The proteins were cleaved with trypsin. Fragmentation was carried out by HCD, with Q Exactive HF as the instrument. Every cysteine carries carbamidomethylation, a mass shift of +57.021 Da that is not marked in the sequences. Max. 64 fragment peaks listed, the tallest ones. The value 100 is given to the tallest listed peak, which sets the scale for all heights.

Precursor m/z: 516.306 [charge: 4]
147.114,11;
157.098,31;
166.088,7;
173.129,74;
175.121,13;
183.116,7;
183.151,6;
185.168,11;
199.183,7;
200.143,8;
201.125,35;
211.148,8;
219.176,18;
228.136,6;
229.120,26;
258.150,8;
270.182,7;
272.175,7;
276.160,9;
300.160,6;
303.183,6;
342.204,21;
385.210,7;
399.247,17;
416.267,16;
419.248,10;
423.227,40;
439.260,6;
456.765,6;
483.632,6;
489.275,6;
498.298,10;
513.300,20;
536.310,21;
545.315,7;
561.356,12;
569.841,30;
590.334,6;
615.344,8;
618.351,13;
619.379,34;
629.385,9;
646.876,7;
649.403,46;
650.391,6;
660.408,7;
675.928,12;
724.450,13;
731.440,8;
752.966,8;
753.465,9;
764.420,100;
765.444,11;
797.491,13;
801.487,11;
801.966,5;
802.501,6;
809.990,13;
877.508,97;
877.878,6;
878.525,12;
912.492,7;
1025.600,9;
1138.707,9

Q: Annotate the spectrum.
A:
m/z 175.121: y1
m/z 272.175: y2
m/z 419.248: y3
m/z 561.356: y4
m/z 660.408: y5
m/z 797.491: y6
m/z 399.247: y6(2+)
m/z 912.492: y7
m/z 456.765: y7(2+)
m/z 1025.600: y8
m/z 513.300: y8(2+)
m/z 1138.707: y9
m/z 569.841: y9(2+)
m/z 619.379: y10(2+)
m/z 675.928: y11(2+)
m/z 724.450: y12(2+)
m/z 752.966: y13(2+)
m/z 809.990: y14(2+)
m/z 201.125: b2
m/z 183.116: b2-H2O
m/z 173.129: a2
m/z 342.204: internal ILD
m/z 753.465: y13(2+)+i

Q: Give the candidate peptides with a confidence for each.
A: TVSGVNGPLVILDHVK[Methyl]FPR
Conf.: strong
Alternatives: none close

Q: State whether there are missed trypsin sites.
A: Missed sites: 0.